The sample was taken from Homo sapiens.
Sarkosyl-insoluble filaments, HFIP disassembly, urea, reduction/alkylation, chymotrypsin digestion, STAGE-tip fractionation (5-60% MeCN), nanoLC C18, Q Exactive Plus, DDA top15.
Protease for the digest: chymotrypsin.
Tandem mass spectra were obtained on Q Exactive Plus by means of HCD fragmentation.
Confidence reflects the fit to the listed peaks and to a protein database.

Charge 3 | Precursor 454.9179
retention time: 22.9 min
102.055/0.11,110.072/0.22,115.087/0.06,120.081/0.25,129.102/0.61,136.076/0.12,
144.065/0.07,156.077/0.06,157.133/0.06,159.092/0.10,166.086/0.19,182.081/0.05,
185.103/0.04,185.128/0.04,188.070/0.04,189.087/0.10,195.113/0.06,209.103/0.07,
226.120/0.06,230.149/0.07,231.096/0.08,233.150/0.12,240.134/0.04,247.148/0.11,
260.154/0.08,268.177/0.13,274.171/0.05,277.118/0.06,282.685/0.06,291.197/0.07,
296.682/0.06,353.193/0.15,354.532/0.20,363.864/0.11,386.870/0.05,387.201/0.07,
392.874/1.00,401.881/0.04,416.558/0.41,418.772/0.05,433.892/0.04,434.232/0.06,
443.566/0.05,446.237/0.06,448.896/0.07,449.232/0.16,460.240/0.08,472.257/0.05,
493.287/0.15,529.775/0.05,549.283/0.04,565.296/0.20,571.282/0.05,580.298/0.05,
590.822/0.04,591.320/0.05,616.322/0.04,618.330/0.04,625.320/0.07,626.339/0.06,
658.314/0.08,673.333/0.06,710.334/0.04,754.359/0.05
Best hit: KRPQVETKTEF
Estimated confidence: good
Mods: none; Chemical formula: C60H99N17O19; Calculated monoisotopic mass: 1361.7303 Da; Precursor mass error: +1.1 ppm; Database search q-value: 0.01; Protein's organism: Homo sapiens; Order not fixed by the main ion series: K1-V5, T7-E10
Peak labels:
ion	m/z
y1 +F	166.086
y5	625.320
y6 +E	754.359
y2-H2O	277.118
b2-NH3	268.177
b4-NH3	493.287
b4-NH3++	247.148
b5-NH3++	296.682
b10-NH3++	590.822
imm. E	102.055
imm. F	120.081
b10-NH3++ isotope	591.320